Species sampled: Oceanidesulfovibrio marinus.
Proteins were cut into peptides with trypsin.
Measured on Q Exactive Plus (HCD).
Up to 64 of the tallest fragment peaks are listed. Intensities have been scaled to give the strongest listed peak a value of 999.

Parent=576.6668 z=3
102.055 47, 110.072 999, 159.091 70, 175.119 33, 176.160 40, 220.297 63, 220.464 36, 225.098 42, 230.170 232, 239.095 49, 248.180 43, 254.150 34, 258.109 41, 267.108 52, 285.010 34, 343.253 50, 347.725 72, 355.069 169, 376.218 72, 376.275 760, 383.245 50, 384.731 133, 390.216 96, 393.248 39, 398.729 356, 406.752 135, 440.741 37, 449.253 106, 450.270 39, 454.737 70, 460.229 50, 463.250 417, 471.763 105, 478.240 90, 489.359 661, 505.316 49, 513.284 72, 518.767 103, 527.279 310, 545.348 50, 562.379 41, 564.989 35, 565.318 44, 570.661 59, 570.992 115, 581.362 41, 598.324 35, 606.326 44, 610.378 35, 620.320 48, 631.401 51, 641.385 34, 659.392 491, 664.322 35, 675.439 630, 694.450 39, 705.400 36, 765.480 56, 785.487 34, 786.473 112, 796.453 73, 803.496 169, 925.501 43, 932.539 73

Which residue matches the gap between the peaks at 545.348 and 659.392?
A residue mass of 114.043, that of asparagine (N), matches the observed gap of 114.044.

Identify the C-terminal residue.
Lysine (K)

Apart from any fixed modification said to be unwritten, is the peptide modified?
Yes. On the peptide: a TMT 6/10/11-plex tag on the N-terminus and a TMT 6/10/11-plex tag on K10.

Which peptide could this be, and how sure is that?
(+229.16)-ITTNHEQWLK(+229.16) [99%]

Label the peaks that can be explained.
102.055 [imm(E)] | 110.072 [imm(H)] | 159.091 [imm(W)] | 230.170 [intact tag] | 258.109 [internal EQ] | 267.108 [internal HE] | 343.253 [b1] | 376.275 [y1] | 390.216 [b5-NH3^2] | 398.729 [b5^2] | 454.737 [b6-NH3^2] | 463.250 [b6^2] | 489.359 [y2] | 518.767 [b7-NH3^2] | 527.279 [b7^2] | 545.348 [b3] | 570.661 [p-H2O^3] | 570.992 [p-NH3^3] | 620.320 [b8^2] | 631.401 [a4] | 641.385 [b4-H2O] | 659.392 [b4] | 675.439 [y3] | 785.487 [y4-H2O] | 786.473 [y4-NH3] | 796.453 [b5] | 803.496 [y4] | 925.501 [b6] | 932.539 [y5]

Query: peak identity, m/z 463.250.
The ion observed at m/z 463.250 is b6^2. It represents the first 6 residues (ITTNHE), charge 2+.